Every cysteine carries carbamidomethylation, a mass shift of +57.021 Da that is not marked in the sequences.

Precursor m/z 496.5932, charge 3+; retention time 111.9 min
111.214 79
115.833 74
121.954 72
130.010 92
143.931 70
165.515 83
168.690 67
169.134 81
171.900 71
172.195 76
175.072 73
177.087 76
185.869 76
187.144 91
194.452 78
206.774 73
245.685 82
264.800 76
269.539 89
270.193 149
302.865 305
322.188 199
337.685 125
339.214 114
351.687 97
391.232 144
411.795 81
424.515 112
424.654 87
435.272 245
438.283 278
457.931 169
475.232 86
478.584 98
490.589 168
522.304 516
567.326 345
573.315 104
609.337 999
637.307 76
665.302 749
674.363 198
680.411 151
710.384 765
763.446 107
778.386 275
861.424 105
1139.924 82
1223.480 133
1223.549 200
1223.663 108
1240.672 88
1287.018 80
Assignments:
y(2) 322.188
y(3) 435.272
y(4) 522.304
y(5) 609.337
y(6) 710.384
b(2) 270.193
b(5) 665.302
b(6) 778.386
b(3)-H3PO4 339.214
b(4)-H3PO4 438.283
b(5)-H3PO4 567.326
b(6)-H3PO4 680.411
b(7)-H2O 861.424
b(7)-H3PO4^2 391.232
a(5) 637.307
precursor-H2O^3 490.589
internal-SS 175.072
Candidates:
* RLS[+79.9663]VELTSSLFR - 0.99
Elemental formula: C62H107N18O22P
Calculated mass: 1486.7545 Da
Backbone bonds with an ion: 7 of 11
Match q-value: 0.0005

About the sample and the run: The sample under study is from Homo sapiens. The sample: material: brain tissue, entorhinal cortex; clinical group: Alzheimer's disease (Braak stage III-IV); extract: Fe(III)-IMAC phosphopeptide enrichment. Proteins were proteolysed with trypsin. Setup: Q Exactive HF, HCD.